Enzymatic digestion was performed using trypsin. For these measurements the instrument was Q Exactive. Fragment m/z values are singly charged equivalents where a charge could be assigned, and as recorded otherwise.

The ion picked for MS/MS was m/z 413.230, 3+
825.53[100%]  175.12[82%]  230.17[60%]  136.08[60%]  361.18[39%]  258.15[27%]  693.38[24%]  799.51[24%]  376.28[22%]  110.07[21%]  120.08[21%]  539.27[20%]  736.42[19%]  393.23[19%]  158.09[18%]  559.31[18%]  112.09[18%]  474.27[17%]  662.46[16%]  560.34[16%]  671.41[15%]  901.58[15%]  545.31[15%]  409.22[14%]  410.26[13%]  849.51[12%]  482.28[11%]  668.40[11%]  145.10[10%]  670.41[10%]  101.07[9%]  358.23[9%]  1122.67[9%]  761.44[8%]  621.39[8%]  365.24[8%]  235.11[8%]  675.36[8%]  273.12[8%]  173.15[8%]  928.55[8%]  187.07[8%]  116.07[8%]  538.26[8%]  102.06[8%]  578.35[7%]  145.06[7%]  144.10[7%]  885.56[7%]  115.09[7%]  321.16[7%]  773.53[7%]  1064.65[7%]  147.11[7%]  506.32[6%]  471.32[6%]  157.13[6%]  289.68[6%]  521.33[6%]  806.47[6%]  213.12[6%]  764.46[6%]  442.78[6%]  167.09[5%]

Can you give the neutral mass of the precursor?
That works out to 1236.668 Da: (m/z − 1.00728) × 3.

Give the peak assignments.
| m/z | ion |
|---|---|
| 175.12 | y1 |
| 230.17 | tag ion |
| 136.08 | immonium Y |
| 361.18 | y3 |
| 693.38 | b4 |
| 158.09 | y1-17 |
| 112.09 | immonium R-17 |
| 474.27 | y4 |
| 560.34 | b3-18 |
| 545.31 | y5 |
| 675.36 | b4-18 |
| 273.12 | y2-17 |
| 578.35 | b3 |
| 289.68 | b3(2+) |
| 521.33 | b2 |

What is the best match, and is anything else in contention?
YK[+229.1629]GDAIADR
Match confidence: 99%
Close rivals: n/a

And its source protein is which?
Lytic transglycosylase domain-containing protein (H16_A0250, Q0KF19), residues 115 to 123.